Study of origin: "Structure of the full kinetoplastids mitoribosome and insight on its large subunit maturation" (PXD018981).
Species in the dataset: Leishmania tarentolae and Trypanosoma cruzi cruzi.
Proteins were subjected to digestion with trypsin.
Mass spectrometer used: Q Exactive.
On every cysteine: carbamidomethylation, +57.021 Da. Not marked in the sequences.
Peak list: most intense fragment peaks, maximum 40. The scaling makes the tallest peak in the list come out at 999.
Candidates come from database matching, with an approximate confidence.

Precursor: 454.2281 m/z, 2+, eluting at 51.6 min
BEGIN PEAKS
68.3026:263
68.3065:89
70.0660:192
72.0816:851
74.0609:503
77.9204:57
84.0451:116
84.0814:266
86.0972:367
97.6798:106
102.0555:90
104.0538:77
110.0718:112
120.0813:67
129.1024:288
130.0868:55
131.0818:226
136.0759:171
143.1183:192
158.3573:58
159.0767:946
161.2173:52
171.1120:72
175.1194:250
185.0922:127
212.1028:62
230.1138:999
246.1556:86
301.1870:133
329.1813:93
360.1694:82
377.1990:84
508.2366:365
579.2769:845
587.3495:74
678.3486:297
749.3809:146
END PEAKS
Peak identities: 175.1194 is y1 +R, 246.1556 is y2 +A, 377.1990 is y3 +M, 508.2366 is y4 +M, 579.2769 is y5 +A, 678.3486 is y6 +V, 749.3809 is y7 +A, 159.0767 is b2 +TG, 230.1138 is b3 +A, 329.1813 is b4 +V, 360.1694 is y3-NH3, 212.1028 is b3-H2O, 74.0609 is a1, 131.0818 is a2, 301.1870 is a4, 143.1183 is internal AV-CO, 171.1120 is internal AV, 72.0816 is immonium V, 104.0538 is immonium M
Plausible peptides:
1. TGAVAMMAR | confident, 99%
Calculated monoisotopic mass: 906.4415 Da
Error: +0.1 ppm
Explained intensity: 71%
Protein match: Uncharacterized protein (LtaPh_3437000, A0A640KTJ0)
Protein's organism: Leishmania tarentolae
Precursor neutral mass: 906.442 Da